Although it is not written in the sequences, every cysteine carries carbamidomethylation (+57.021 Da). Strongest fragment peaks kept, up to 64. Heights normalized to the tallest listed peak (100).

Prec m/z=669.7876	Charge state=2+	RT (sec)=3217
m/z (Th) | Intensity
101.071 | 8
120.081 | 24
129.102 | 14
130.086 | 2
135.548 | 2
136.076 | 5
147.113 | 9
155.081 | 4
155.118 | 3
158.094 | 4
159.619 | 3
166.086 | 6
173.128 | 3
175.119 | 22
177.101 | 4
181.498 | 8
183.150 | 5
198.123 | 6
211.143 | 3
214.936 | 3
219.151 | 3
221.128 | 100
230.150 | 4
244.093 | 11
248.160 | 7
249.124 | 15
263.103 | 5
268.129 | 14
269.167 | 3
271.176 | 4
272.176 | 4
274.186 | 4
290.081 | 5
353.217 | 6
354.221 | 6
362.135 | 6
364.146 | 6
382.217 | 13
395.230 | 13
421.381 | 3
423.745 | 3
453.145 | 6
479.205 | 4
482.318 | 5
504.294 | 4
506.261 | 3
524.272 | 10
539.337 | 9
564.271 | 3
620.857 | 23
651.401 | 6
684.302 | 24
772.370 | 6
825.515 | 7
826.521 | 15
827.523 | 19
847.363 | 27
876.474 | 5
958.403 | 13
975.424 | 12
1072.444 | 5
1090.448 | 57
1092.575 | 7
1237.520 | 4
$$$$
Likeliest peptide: TFDQYCEFTK
Match confidence: 99%
Could also be: none found
Modified residues: only the fixed ones
Elemental formula: C60H83N13O20S
Theoretical neutral mass: 1337.5598 Da
Error: +0.6 ppm
Backbone bonds with an ion: 9 of 9
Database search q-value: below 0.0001
Protein match: Dynein heavy chain, cytoplasmic (TGME49_294550, S8FCG7)
Position in protein: 2749-2758
Neutral mass: 1337.561 Da
Peaks accounted for:
101.071: imm(Q)
120.081: imm(F)
129.102: y1-H2O
130.086: y1-NH3
136.076: imm(Y)
147.113: y1
221.128: a2
230.150: y2-H2O
244.093: DQ internal
248.160: y2
249.124: b2
263.103: FD internal
290.081: CE internal
364.146: b3
395.230: y3
453.145: YCE internal
479.205: y7-H2O++
506.261: y4-H2O
524.272: y4
684.302: y5
847.363: y6
958.403: y7-NH3
975.424: y7
1072.444: y8-H2O
1090.448: y8
1237.520: y9

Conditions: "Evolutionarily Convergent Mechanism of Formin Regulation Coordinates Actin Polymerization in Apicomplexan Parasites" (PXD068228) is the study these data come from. The sample under study is from Toxoplasma gondii ME49. Experimental condition: strain: ME49; extract: in-gel tryptic digest. Digested with trypsin. Mass spectrometer: Orbitrap Eclipse.